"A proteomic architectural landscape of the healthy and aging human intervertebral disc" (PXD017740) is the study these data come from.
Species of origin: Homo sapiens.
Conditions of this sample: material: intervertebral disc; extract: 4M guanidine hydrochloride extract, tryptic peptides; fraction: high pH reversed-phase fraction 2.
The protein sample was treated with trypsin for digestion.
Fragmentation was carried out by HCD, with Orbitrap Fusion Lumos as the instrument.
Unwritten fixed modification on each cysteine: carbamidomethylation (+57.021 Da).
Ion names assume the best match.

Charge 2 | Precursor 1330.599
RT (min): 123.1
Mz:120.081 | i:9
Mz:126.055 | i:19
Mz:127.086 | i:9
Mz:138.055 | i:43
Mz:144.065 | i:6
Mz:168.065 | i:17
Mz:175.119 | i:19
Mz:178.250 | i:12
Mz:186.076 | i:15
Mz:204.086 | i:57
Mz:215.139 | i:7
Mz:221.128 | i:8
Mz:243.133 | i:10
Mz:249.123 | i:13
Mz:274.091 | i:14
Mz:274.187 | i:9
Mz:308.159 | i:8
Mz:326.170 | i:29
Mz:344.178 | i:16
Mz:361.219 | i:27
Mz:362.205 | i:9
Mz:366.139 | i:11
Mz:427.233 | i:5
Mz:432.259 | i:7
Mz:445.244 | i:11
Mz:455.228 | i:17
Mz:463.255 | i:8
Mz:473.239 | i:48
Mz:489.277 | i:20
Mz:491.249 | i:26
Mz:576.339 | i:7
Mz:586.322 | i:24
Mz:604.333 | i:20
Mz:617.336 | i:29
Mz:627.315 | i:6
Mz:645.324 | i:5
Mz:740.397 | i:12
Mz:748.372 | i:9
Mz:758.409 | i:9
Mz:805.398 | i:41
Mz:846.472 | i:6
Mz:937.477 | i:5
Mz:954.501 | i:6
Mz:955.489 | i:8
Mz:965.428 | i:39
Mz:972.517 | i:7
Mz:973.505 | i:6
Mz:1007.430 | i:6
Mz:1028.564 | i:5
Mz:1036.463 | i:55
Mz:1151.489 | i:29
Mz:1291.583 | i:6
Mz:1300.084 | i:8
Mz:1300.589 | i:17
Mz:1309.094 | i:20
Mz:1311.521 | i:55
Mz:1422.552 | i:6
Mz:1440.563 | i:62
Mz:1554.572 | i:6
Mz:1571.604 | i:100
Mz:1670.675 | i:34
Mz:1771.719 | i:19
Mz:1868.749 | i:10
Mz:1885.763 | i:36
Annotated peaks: nothing assigned
Suggested sequence: no peptide assigned